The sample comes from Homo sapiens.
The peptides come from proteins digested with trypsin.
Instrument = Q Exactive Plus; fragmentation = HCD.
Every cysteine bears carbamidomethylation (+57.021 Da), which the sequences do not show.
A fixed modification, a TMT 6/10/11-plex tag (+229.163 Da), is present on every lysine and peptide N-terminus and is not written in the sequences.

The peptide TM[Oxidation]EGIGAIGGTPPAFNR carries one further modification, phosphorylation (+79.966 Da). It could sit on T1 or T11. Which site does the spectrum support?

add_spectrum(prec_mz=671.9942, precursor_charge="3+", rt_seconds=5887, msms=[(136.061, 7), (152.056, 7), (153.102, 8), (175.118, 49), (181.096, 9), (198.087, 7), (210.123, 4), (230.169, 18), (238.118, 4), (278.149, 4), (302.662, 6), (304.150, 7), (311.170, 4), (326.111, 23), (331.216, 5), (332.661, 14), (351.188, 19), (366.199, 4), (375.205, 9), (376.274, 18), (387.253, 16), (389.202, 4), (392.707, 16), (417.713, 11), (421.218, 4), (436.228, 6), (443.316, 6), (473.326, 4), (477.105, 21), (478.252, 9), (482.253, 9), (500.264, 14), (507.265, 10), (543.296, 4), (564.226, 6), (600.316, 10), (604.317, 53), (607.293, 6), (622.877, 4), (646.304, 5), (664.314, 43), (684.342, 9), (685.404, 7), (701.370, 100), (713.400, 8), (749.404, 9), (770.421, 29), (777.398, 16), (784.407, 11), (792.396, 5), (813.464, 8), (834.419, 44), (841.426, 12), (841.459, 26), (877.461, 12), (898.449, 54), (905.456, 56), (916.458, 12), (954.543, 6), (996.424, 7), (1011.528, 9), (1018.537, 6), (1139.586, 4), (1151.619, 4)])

The location is T11: TM[Oxidation]EGIGAIGGT[Phospho]PPAFNR. ion(s): b4 at 664.314, b6 at 834.419 and b7 at 905.456 | fits: T11 | does not fit: T1.

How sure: near certain
Ions assigned: y6 at 701.370; b7 at 905.456; y9-H3PO4 at 898.449; y5 at 604.317; y1 at 175.118; b6 at 834.419; b4 at 664.314; b6-CH4SO at 770.421; b7-CH4SO at 841.459; y6++ at 351.188; tag ion at 230.169; y7-H3PO4++ at 392.707; b5 at 777.398; a7 at 877.461; y8-H3PO4 at 841.426; y7-H3PO4 at 784.407; b4-CH4SO at 600.316; y4 at 507.265; b2 at 478.252; y6-NH3 at 684.342; a5 at 749.404; y10-H3PO4 at 1011.528; b5-CH4SO at 713.400; y9 at 996.424; y5++ at 302.662; b3 at 607.293; y3 at 436.228; b8 at 1018.537; b8-CH4SO at 954.543; b1 at 331.216; b4-H2O at 646.304; y8-H3PO4++ at 421.218; b3-CH4SO at 543.296; y12-H3PO4 at 1139.586